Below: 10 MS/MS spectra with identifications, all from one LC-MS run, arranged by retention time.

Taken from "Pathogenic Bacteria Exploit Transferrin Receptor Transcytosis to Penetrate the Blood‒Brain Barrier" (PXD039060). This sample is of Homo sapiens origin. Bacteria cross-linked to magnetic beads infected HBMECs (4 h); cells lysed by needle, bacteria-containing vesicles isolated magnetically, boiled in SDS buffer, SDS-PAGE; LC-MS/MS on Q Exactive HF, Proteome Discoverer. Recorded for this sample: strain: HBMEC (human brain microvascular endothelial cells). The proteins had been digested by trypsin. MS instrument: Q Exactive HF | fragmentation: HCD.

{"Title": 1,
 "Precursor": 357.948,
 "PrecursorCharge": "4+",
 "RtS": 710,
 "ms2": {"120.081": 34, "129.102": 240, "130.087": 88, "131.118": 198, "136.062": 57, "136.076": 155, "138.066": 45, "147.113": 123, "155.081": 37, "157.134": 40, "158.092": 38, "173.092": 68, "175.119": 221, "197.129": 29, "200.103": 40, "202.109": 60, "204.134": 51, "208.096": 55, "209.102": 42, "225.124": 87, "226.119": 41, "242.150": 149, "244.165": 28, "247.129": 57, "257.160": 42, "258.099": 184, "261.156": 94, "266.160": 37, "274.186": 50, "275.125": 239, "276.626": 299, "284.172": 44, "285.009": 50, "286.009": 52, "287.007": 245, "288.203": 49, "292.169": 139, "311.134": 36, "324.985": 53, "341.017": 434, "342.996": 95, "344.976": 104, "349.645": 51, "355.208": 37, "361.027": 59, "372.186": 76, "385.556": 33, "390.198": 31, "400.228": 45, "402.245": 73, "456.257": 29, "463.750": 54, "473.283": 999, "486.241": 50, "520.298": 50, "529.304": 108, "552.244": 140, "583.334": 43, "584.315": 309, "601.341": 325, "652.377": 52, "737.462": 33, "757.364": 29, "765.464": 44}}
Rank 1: HHPSIRPTLEGGK (confident, 99%)
Chemical formula: C62H101N21O18 | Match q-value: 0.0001 | From protein: Electron transfer flavoprotein-ubiquinone oxidoreductase, mitochondrial (ETFDH, Q16134) | Measured neutral mass: 1427.763 Da | Stretches of unproven order: S4-T8
Fragment matches: 129.102 = y1-H2O | 275.125 = b2 | 147.113 = y1 | 529.304 = y10²⁺ | 261.156 = y3 | 130.087 = y1-NH3 | 372.186 = y4-H2O | 247.129 = a2 | 463.750 = b8²⁺ | 204.134 = y2 | 520.298 = b9²⁺ | 138.066 = b2²⁺ | 385.556 = y11³⁺ | 390.198 = y4

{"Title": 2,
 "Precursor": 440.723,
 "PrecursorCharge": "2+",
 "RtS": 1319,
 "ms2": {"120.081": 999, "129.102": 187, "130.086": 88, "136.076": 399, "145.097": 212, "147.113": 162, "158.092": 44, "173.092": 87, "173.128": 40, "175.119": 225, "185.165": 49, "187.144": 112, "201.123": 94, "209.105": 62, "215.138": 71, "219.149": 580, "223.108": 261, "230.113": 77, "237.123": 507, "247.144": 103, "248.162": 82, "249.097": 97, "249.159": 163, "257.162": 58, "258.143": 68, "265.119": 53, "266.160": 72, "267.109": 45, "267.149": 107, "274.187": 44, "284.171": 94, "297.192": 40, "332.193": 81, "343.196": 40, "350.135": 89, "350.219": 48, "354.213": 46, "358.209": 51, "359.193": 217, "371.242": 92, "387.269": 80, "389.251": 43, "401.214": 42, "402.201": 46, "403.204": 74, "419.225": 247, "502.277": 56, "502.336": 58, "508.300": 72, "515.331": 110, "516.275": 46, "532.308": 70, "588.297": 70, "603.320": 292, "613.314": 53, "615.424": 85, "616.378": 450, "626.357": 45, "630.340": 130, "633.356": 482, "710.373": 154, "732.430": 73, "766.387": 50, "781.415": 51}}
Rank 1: SYQMPVR (fairly confident, 95%)
Chemical formula: C38H61N11O11S | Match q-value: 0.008 | From protein: Protein phosphatase 1 regulatory subunit 12C (PPP1R12C, Q9BZL4) | Measured neutral mass: 879.431 Da | Stretches of unproven order: S1-Y2
Fragment matches: 136.076 = immonium Y | 223.108 = a2 | 175.119 = y1 | 630.340 = y5 | 371.242 = y3 | 257.162 = y2-NH3 | 502.277 = y4 | 613.314 = y5-NH3 | 354.213 = y3-NH3 | 274.187 = y2 | 158.092 = y1-NH3
Probable co-eluting peptide: FVTISGQK, charge 2, m/z 440.25; its peaks: 147.113 = y1 | 247.144 = b2 | 332.193 = y3 | 419.225 = y4 | 532.308 = y5 | 633.356 = y6 | 732.430 = y7

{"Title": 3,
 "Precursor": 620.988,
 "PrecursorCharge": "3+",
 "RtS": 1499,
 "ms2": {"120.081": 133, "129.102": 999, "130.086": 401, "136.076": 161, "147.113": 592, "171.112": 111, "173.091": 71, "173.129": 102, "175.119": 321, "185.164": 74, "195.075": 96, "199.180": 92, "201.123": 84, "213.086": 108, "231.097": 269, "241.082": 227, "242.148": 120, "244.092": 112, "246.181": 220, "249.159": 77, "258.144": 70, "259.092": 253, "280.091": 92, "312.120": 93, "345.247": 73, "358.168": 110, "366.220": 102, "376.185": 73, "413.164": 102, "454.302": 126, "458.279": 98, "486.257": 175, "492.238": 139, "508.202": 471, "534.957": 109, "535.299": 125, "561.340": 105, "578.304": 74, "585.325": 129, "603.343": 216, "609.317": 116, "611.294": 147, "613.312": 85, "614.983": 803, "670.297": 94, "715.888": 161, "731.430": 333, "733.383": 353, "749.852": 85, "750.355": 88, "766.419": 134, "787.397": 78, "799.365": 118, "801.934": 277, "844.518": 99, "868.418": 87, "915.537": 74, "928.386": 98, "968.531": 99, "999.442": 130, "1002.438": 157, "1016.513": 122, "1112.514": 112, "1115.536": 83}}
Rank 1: EEATKEEEAIKEEVVK (confident, 99%)
Chemical formula: C79H133N19O32 | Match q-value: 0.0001 | From protein: Cell cycle and apoptosis regulator protein 2 (CCAR2, Q8N163) | Measured neutral mass: 1859.942 Da | Stretches of unproven order: K5-E8
Fragment matches: 129.102 = y1-H2O | 614.983 = precursor-H2O³⁺ | 147.113 = y1 | 130.086 = y1-NH3 | 731.430 = y6 | 801.934 = y14²⁺ | 231.097 = a2 | 259.092 = b2 | 241.082 = b2-H2O | 246.181 = y2 | 603.343 = y5 | 486.257 = internal-KEEV | 715.888 = y12²⁺ | 766.419 = y13²⁺ | 585.325 = y5-H2O | 1112.514 = b10-H2O | 534.957 = y14³⁺ | 413.164 = b4-H2O | 173.129 = y3²⁺ | 366.220 = y6²⁺ | 844.518 = y7 | 928.386 = b8-H2O | 458.279 = y8²⁺ | 670.297 = b6-H2O | 312.120 = b3-H2O | 750.355 = b13-H2O²⁺+i | 749.852 = b13-H2O²⁺ | 345.247 = y3 | 173.091 = internal-AT | 258.144 = internal-KE

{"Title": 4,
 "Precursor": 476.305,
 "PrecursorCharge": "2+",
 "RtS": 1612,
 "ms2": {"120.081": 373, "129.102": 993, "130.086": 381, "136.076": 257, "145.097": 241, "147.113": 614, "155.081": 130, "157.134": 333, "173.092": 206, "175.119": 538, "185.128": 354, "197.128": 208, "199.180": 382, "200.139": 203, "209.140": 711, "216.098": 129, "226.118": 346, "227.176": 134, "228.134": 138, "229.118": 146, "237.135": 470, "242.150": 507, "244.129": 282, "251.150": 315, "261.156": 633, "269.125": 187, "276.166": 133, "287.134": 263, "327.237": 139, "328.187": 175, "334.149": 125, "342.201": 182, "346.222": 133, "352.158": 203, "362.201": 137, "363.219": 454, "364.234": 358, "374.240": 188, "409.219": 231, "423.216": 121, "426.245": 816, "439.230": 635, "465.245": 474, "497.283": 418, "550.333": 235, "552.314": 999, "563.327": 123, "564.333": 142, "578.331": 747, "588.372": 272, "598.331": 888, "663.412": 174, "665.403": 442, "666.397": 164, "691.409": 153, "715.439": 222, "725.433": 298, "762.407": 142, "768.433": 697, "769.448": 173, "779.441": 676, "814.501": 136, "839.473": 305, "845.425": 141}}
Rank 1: LIHLLSQK (fairly confident, 85%)
Chemical formula: C44H78N12O11 | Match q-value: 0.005 | From protein: Patatin-like phospholipase domain-containing protein 6 (PNPLA6, Q8IY17) | Measured neutral mass: 950.595 Da | Stretches of unproven order: S6-Q7
Fragment matches: 129.102 = y1-H2O | 147.113 = y1 | 363.219 = y6²⁺ | 199.180 = a2 | 130.086 = y1-NH3 | 364.234 = b3 | 725.433 = y6 | 588.372 = y5 | 362.201 = y3 | 227.176 = b2 | 346.222 = b3-H2O

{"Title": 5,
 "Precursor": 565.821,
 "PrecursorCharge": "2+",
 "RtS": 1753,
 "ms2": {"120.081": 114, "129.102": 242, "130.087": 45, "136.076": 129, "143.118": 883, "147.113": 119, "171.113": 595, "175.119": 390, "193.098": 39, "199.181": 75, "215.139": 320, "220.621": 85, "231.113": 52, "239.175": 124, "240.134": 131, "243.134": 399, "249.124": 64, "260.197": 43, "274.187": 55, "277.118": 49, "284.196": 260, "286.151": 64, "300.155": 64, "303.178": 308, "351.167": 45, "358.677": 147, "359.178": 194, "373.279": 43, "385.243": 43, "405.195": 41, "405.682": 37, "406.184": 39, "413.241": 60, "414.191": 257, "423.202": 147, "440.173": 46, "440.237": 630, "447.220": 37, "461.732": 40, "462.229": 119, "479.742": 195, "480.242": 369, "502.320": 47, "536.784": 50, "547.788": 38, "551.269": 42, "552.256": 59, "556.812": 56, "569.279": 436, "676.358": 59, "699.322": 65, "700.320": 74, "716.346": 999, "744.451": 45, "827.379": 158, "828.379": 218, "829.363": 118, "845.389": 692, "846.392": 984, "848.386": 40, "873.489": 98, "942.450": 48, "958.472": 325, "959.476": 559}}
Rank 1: EKEELELLK (fairly confident, 90%)
Chemical formula: C50H87N11O18 | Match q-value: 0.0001 | From protein: Mitochondrial proton/calcium exchanger protein (LETM1, O95202) | Measured neutral mass: 1129.627 Da | Stretches of unproven order: E1-K2, E4-L5
Fragment matches: 129.102 = y1-H2O | 240.134 = b2-H2O | 147.113 = y1 | 873.489 = y7 | 556.812 = precursor-H2O²⁺ | 502.320 = y4 | 744.451 = y6 | 130.087 = y1-NH3 | 373.279 = y3 | 260.197 = y2

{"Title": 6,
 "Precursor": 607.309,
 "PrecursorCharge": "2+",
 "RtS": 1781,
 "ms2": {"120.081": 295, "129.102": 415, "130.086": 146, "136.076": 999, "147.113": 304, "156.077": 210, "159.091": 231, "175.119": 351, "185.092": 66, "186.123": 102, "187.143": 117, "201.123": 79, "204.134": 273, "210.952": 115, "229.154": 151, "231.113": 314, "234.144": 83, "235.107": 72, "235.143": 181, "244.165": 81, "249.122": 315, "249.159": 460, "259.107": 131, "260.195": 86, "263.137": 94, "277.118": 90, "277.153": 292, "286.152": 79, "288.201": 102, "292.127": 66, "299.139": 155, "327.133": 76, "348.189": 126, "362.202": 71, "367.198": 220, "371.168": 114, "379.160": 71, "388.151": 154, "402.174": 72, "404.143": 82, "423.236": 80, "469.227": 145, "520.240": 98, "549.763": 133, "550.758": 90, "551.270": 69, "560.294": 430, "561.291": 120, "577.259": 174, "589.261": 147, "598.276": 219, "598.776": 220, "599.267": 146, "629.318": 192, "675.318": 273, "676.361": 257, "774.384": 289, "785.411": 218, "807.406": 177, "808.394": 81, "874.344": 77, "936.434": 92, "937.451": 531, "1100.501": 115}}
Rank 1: IYYVDHFTR (confident, 99%)
Chemical formula: C58H80N14O15 | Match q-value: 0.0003 | From protein: E3 ubiquitin-protein ligase Itchy homolog (ITCH, Q96J02) | Measured neutral mass: 1212.603 Da | Stretches of unproven order: F7-T8
Fragment matches: 136.076 = immonium Y | 937.451 = y7 | 249.159 = a2 | 560.294 = y4 | 175.119 = y1 | 120.081 = immonium F | 277.153 = b2 | 774.384 = y6 | 675.318 = y5 | 598.776 = precursor-NH3²⁺ | 469.227 = y7²⁺ | 1100.501 = y8 | 520.240 = b8²⁺ | 550.758 = y8²⁺ | 423.236 = y3

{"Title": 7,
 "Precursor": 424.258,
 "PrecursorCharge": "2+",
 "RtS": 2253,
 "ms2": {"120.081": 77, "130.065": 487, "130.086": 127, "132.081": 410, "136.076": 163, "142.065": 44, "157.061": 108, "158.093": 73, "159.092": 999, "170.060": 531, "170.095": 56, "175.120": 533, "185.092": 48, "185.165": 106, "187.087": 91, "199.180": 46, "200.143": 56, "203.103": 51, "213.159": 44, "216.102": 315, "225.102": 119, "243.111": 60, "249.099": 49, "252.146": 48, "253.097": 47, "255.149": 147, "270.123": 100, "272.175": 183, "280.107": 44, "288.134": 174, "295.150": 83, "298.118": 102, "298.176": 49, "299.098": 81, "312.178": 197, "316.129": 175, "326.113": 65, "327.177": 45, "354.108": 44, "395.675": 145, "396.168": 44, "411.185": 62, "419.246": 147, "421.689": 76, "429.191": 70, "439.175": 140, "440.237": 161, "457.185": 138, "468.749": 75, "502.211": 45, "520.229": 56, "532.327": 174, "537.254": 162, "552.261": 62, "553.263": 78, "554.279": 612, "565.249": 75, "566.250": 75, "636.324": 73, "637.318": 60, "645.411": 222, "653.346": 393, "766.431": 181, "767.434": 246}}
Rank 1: TTLIIMR (fairly confident, 90%)
Chemical formula: C37H70N10O10S | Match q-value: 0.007 | From protein: SLIT-ROBO Rho GTPase-activating protein 2 (SRGAP2, O75044) | Measured neutral mass: 846.501 Da | Stretches of unproven order: I5-M6
Fragment matches: 175.120 = y1 | 645.411 = y5 | 532.327 = y4 | 419.246 = y3 | 158.093 = y1-NH3 | 203.103 = b2 | 298.176 = b3-H2O | 185.092 = b2-H2O

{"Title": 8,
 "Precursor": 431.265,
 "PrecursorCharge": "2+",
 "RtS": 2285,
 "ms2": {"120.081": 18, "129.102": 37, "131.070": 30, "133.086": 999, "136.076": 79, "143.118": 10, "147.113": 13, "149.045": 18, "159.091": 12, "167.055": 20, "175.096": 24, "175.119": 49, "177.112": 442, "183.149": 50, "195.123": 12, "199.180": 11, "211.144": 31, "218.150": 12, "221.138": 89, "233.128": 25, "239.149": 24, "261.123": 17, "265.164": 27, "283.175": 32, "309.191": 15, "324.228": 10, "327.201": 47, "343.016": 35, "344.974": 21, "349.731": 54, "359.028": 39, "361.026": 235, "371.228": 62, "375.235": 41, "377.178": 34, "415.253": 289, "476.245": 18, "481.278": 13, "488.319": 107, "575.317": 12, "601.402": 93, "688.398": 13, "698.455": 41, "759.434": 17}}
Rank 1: YPLLISR (confident, 99%)
Chemical formula: C41H68N10O10 | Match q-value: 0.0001 | From protein: Rho guanine nucleotide exchange factor 2 (ARHGEF2, Q92974) | Measured neutral mass: 860.515 Da | Stretches of unproven order: I5-S6
Fragment matches: 488.319 = y4 | 601.402 = y5 | 136.076 = immonium Y | 349.731 = y6²⁺ | 175.119 = y1 | 375.235 = y3 | 698.455 = y6 | 233.128 = a2 | 261.123 = b2

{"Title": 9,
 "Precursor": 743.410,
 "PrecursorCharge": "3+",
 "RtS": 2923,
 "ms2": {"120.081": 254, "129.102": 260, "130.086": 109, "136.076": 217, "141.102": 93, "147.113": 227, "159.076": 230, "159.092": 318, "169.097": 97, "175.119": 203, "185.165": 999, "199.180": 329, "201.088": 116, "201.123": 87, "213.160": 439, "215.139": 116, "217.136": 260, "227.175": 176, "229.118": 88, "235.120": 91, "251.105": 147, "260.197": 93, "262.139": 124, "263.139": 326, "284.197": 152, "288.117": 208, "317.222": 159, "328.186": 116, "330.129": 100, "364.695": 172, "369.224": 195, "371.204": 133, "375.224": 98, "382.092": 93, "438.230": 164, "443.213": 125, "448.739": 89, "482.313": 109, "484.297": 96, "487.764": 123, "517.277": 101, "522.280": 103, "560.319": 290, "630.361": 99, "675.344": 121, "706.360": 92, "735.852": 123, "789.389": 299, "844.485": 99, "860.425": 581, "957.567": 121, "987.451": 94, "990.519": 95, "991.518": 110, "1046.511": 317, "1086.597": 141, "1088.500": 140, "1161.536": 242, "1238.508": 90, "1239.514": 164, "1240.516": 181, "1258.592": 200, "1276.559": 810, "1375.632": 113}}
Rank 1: APHKPHEVFVELNELLLDK (fairly confident, 90%)
Chemical formula: C103H162N26O29 | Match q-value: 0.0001 | From protein: Anion exchange protein 2 (SLC4A2, P04920) | Measured neutral mass: 2227.208 Da | Stretches of unproven order: A1-P2, H3-V8, N13-L16
Fragment matches: 129.102 = y1-H2O | 120.081 = immonium F | 147.113 = y1 | 1086.597 = y9 | 262.139 = y2 | 957.567 = y8 | 130.086 = y1-NH3 | 522.280 = b9²⁺ | 844.485 = y7 | 375.224 = y3 | 169.097 = b2 | 141.102 = a2 | 448.739 = b8²⁺

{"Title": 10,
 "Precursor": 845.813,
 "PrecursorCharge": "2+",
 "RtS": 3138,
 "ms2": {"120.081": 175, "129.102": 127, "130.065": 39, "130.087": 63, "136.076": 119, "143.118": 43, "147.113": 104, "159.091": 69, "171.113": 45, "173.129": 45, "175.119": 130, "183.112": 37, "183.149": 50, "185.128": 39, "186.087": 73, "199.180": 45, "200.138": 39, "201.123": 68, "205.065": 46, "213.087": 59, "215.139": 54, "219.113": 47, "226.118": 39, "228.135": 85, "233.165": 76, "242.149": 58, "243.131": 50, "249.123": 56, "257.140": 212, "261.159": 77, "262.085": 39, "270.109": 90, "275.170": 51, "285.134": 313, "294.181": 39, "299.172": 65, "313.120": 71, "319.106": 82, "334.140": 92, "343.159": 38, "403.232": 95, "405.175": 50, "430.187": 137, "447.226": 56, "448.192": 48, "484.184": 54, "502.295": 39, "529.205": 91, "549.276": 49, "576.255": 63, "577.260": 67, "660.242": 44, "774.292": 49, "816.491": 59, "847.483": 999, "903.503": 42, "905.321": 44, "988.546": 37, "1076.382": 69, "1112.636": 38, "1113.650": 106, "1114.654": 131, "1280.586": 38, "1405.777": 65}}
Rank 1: DPGMGAMGGMGGGMGGGM[+15.9949]F (fairly confident, 90%)
Chemical formula: C66H103N19O23S5 | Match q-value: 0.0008 | From protein: 60 kDa heat shock protein, mitochondrial (HSPD1, P10809) | Measured neutral mass: 1689.611 Da | Stretches of unproven order: D1-P2, M4-A6, M18-F19
Fragment matches: 120.081 = immonium F | 529.205 = b6 | 270.109 = b3 | 313.120 = y2 | 1076.382 = b13 | 213.087 = b2 | 249.123 = y2-CH4SO | 484.184 = y5 | 774.292 = b9 | 660.242 = b7 | 905.321 = b10
Probable co-eluting peptide: HFYQPIWTLVGAGAK, charge 2, m/z 844.46; its peaks: 147.113 = y1 | 275.170 = y3 | 285.134 = b2 | 448.192 = b3 | 502.295 = y6 | 576.255 = b4 | 1112.636 = y11